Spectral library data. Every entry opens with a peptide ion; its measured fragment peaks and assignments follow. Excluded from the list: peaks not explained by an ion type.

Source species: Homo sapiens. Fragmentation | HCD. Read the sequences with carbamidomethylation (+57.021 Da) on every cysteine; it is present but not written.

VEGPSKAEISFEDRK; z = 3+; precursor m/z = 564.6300
102.055 : 28% E immonium
120.081 : 31% F immonium
129.102 : 100% y1-H2O
130.086 : 15% y1-NH3
147.113 : 23% y1
201.123 : 75% a2
229.118 : 29% b2
242.113 : 7% int(GPS)
303.213 : 24% y2
313.187 : 11% int(PSK)
370.210 : 8% int(GPSK)
401.214 : 7% y3-NH3
418.243 : 11% y3
547.283 : 16% y4
611.824 : 7% y10++
694.350 : 22% y5
732.379 : 18% y13++
781.380 : 42% y6
788.389 : 11% y14-NH3++
796.894 : 8% y14++
798.395 : 11% b8
894.472 : 14% y7
1023.512 : 18% y8
1094.545 : 31% y9
How sure: 90%

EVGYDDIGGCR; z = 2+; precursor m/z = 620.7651
193.097 : 24% int(GY-CO)
201.123 : 74% a2
211.107 : 18% b2-H2O
221.091 : 8% int(GY)
229.118 : 14% b2
268.129 : 5% b3-H2O
279.096 : 3% int(YD)
286.139 : 7% b3
335.147 : 3% y2
336.118 : 11% int(GYD)
392.170 : 11% y3
394.122 : 6% int(YDD)
431.191 : 8% b4-H2O
432.166 : 3% y4-NH3
449.192 : 76% y4
451.144 : 11% int(GYDD)
546.219 : 5% b5-H2O
562.275 : 38% y5
564.231 : 3% b5
661.245 : 6% b6-H2O
677.302 : 40% y6
955.393 : 16% y8
1012.412 : 100% y9
How sure: 99%

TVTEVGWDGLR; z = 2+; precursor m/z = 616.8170
102.056 : 5% E immonium
159.092 : 7% W immonium
173.129 : 100% a2
175.119 : 15% y1
183.113 : 6% b2-H2O
201.124 : 70% b2
203.103 : 14% int(TE-CO)
213.087 : 17% int(TE-H2O)
229.119 : 14% int(EV)
231.098 : 28% int(TE)
284.161 : 10% b3-H2O
288.203 : 4% y2
302.171 : 8% b3
330.167 : 7% int(VTE)
345.225 : 36% y3
413.203 : 9% b4-H2O
431.218 : 5% b4
460.253 : 6% y4
646.331 : 10% y5
703.354 : 60% y6
802.422 : 43% y7
931.465 : 19% y8
1032.513 : 68% y9
How sure: 99%

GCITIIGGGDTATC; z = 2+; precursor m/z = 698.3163
133.043 : 22% C(cam) immonium
179.049 : 100% y1
187.144 : 9% int(IT-CO)
190.065 : 5% a2
197.128 : 7% int(IT-H2O)
215.139 : 15% int(IT)
218.059 : 58% b2
262.086 : 8% y2-H2O
280.096 : 80% y2
287.099 : 12% int(GGGD)
310.212 : 8% int(ITI-H2O)
328.223 : 5% int(ITI)
331.145 : 20% b3
333.123 : 14% y3-H2O
351.133 : 11% y3
414.181 : 57% b4-H2O
432.191 : 22% b4
434.170 : 9% y4-H2O
452.182 : 5% y4
517.279 : 8% a5
527.265 : 35% b5-H2O
545.275 : 13% b5
640.348 : 7% b6-H2O
658.362 : 5% b6
663.240 : 5% y7-H2O
720.261 : 19% y8-H2O
738.271 : 24% y8
833.345 : 10% y9-H2O
851.354 : 15% y9
How sure: 99%

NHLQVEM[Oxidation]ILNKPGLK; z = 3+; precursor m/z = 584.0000
110.073 : 40% H immonium
129.104 : 86% y1-H2O
130.088 : 20% y1-NH3
147.114 : 35% y1
199.183 : 30% int(IL-CO)
201.125 : 17% int(VE-CO)
227.177 : 8% int(IL)
228.136 : 8% int(QV)
229.120 : 9% int(VE)
235.086 : 35% b2-NH3
242.152 : 9% int(LQ)
252.112 : 74% b2
268.168 : 9% int(PGL)
277.087 : 19% int(EM[Oxidation])
361.189 : 7% b6++
365.197 : 33% b3
385.253 : 17% y7++
396.264 : 15% y4-H2O
414.275 : 92% y4
434.706 : 22% b7++
493.255 : 47% b4
515.315 : 8% y9++
542.371 : 17% y5
545.986 : 16% y14+++
546.321 : 20% y14+++ isotope
562.667 : 29% precursor-CH4SO+++
575.299 : 16% b5-NH3
578.324 : 21% precursor-NH3+++
578.658 : 31% precursor-NH3+++ isotope
592.327 : 53% b5
639.393 : 15% y6-NH3
656.417 : 100% y6
717.943 : 20% y13-CH4SO++
721.371 : 49% b6
749.941 : 32% y13++
769.499 : 89% y7
868.407 : 58% b7
882.592 : 37% y8
965.630 : 8% y9-CH4SO
981.489 : 27% b8
How sure: 99%